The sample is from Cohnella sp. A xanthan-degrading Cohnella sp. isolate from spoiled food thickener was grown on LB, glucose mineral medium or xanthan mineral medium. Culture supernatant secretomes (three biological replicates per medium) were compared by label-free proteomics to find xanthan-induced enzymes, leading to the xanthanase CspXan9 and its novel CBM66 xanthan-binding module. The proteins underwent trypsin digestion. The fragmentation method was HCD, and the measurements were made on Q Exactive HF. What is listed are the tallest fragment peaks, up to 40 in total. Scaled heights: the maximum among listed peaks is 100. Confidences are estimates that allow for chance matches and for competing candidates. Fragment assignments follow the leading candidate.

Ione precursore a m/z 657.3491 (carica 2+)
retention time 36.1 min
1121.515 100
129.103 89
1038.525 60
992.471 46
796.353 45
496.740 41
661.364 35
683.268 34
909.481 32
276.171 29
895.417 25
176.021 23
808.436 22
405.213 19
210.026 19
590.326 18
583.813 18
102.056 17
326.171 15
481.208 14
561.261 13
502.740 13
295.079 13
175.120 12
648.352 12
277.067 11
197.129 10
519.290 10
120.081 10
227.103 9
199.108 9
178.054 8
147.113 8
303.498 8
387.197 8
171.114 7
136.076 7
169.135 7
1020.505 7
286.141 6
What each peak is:
175.120 → y1 +R
519.290 → y5
590.326 → y6 +A
661.364 → y7 +A
808.436 → y8 +F
909.481 → y9 +T
583.813 → y11^2+ +KE
276.171 → b2 +FK
405.213 → b3 +E
1038.525 → b10
102.056 → imm E
120.081 → imm F
Match: FKETFAAAATTR
Confidence: near certain
Also possible: -
PTMs: none; Chemical formula: C59H92N16O18; Cleavages seen: 9 of 11; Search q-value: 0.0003; Precursor neutral mass: 1312.684 Da